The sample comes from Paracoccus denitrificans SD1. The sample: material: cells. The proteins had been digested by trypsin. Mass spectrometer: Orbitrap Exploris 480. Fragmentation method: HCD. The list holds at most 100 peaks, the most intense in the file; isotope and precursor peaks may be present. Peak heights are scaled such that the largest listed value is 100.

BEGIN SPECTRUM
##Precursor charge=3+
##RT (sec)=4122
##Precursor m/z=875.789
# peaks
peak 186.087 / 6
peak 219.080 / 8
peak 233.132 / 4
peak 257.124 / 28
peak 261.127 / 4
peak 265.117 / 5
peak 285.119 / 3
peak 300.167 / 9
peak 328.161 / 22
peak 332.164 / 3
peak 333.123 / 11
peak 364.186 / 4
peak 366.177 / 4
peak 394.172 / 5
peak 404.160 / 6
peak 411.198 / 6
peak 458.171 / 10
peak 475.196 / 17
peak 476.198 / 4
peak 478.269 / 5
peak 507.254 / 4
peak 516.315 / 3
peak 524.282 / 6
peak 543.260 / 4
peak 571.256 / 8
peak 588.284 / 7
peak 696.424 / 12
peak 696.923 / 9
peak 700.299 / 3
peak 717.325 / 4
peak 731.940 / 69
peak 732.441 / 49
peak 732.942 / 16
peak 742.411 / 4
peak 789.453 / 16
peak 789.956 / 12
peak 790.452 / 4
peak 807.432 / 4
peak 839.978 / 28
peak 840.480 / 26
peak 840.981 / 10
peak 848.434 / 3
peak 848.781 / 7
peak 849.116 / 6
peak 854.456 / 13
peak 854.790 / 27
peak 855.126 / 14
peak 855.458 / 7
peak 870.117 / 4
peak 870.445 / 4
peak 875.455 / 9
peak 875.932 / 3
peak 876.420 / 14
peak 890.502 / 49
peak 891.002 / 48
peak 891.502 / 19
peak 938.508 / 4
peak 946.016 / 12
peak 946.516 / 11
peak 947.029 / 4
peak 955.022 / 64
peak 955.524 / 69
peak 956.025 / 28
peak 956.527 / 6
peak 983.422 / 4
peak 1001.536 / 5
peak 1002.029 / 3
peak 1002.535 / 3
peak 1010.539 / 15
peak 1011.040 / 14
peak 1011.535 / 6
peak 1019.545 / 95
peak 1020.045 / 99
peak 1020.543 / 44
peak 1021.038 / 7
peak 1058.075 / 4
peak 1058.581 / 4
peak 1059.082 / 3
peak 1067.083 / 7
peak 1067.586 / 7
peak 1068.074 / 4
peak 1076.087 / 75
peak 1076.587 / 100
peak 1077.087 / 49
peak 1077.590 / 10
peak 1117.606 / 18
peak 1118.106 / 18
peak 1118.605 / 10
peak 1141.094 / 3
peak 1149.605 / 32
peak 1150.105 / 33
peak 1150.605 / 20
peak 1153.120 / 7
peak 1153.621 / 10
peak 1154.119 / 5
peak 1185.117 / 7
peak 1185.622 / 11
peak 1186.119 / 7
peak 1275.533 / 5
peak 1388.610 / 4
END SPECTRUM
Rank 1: AANAM[+15.9949]LEETTDAPILIGRPEVIER (confidence 0.99)
Modified residues: oxidation on M5 | Matched intensity: 92% | Backbone bonds with an ion: 13 of 23 | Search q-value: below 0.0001 | Precursor neutral mass: 2624.345 Da | Order not fixed by the main ion series: A1-N3, P13-I16, G17-R18, P19-E20, V21-R24
Explained peaks: 186.087 (AN internal), 219.080 (AM[+15.9949] internal), 233.132 (M[+15.9949]L-CO internal), 257.124 (b3), 261.127 (M[+15.9949]L internal), 300.167 (a4), 328.161 (b4), 332.164 (AM[+15.9949]L internal), 333.123 (NAM[+15.9949] internal), 404.160 (ANAM[+15.9949] internal), 411.198 (b5-CH4SO), 458.171 (b5-NH3), 475.196 (b5), 476.198 (b5 iso1), 478.269 (y8^2+), 516.315 (y4), 524.282 (b6-CH4SO), 571.256 (b6-NH3), 588.284 (b6), 696.424 (y12^2+), 696.923 (y12^2+ iso1), 700.299 (b7-NH3), 717.325 (b7), 731.940 (y13^2+), 732.441 (y13^2+ iso1), 732.942 (y13^2+ iso2), 742.411 (y6), 789.453 (y14^2+), 789.956 (y14^2+ iso1), 790.452 (y14^2+ iso2), 839.978 (y15^2+), 840.480 (y15^2+ iso1), 840.981 (y15^2+ iso2), 854.456 (p-CH4SO^3+), 854.790 (p-CH4SO^3+ iso1), 855.126 (p-CH4SO^3+ iso2), 855.458 (p-CH4SO^3+ iso3), 870.117 (p-NH3^3+), 870.445 (p-NH3^3+ iso1), 890.502 (y16^2+), 891.002 (y16^2+ iso1), 891.502 (y16^2+ iso2), 938.508 (y8-NH3), 946.016 (y17-H2O^2+), 946.516 (y17-H2O^2+ iso1), 955.022 (y17^2+), 955.524 (y17^2+ iso1), 956.025 (y17^2+ iso2), 956.527 (y17^2+ iso3), 1010.539 (y18-H2O^2+), 1011.040 (y18-H2O^2+ iso1), 1011.535 (y18-H2O^2+ iso2), 1019.545 (y18^2+), 1020.045 (y18^2+ iso1), 1020.543 (y18^2+ iso2), 1021.038 (y18^2+ iso3), 1067.083 (y19-H2O^2+), 1067.586 (y19-H2O^2+ iso1), 1076.087 (y19^2+), 1076.587 (y19^2+ iso1), 1077.087 (y19^2+ iso2), 1077.590 (y19^2+ iso3), 1117.606 (y20-CH4SO^2+), 1118.106 (y20-CH4SO^2+ iso1), 1118.605 (y20-CH4SO^2+ iso2), 1149.605 (y20^2+), 1150.105 (y20^2+ iso1), 1150.605 (y20^2+ iso2), 1153.120 (y21-CH4SO^2+), 1153.621 (y21-CH4SO^2+ iso1), 1154.119 (y21-CH4SO^2+ iso2), 1185.117 (y21^2+), 1185.622 (y21^2+ iso1), 1186.119 (y21^2+ iso2)